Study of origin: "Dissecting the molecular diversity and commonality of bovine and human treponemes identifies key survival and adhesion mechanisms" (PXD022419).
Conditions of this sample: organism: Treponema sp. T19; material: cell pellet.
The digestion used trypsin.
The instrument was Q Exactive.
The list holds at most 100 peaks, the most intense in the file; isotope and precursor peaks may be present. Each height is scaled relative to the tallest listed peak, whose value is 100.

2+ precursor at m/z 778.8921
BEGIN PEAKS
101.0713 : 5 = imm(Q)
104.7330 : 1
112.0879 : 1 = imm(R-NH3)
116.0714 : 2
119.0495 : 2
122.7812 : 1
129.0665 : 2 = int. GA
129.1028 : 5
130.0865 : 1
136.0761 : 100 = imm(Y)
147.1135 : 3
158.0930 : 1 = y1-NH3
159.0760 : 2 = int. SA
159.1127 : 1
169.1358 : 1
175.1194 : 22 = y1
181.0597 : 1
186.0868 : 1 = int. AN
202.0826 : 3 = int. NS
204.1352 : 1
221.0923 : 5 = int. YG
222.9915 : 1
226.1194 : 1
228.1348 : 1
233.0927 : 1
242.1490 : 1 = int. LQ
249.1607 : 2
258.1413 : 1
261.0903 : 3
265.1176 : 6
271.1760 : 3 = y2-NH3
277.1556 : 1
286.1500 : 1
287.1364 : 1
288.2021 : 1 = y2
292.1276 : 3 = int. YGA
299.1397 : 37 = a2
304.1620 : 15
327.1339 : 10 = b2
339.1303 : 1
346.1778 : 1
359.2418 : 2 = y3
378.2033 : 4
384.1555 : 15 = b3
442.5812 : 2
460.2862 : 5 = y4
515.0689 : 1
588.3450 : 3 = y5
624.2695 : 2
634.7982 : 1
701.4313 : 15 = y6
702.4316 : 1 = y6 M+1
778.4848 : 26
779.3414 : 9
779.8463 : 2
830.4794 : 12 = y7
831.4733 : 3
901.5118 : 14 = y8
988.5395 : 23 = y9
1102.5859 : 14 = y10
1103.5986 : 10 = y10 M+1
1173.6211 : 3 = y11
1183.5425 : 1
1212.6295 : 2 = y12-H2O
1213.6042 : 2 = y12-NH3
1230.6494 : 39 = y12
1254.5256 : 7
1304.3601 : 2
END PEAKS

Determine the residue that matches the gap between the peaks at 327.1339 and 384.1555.
The residue mass of glycine (G) is 57.0215, which matches the gap of 57.0216.

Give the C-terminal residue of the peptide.
Arginine (R).

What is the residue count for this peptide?
14 residues in total.

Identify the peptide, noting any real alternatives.
#1 YYGANSAELQTAIR 99%